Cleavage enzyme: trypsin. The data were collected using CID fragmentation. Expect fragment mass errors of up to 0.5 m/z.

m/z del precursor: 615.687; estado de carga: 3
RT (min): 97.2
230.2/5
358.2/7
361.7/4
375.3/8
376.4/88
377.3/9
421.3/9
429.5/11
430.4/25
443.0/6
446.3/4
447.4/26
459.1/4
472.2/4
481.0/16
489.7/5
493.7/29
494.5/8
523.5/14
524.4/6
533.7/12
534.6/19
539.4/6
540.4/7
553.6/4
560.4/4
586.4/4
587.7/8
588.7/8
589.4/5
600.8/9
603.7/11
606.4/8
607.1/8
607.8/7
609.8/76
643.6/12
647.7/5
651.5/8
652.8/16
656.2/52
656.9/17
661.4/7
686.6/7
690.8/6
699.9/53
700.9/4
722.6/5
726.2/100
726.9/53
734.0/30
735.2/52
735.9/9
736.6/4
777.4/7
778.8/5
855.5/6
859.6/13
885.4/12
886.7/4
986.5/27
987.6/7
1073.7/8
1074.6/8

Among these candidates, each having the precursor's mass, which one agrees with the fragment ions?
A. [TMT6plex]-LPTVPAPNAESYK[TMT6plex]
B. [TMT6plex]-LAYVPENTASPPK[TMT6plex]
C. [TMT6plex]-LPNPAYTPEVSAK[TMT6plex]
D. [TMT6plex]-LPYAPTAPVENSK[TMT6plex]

(C)
How many b and y ions match? 4 for A, 2 for B, 10 for C and 4 for D.

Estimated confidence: 99%
Peak labels:
m/z 376.4: y1
m/z 377.3: y1 isotope
m/z 421.3: y6-H2O++
m/z 429.5: y2-H2O
m/z 430.4: y6++ or y2-NH3
m/z 447.4: y2
m/z 481.0: y7++
m/z 493.7: b7++
m/z 534.6: y3
m/z 607.1: b9++
m/z 609.8: precursor-H2O+++
m/z 651.5: b4
m/z 656.2: b10++
m/z 699.9: b11++
m/z 722.6: b5
m/z 735.2: b12++
m/z 859.6: y6
m/z 885.4: b6
m/z 986.5: b7
m/z 987.6: b7 isotope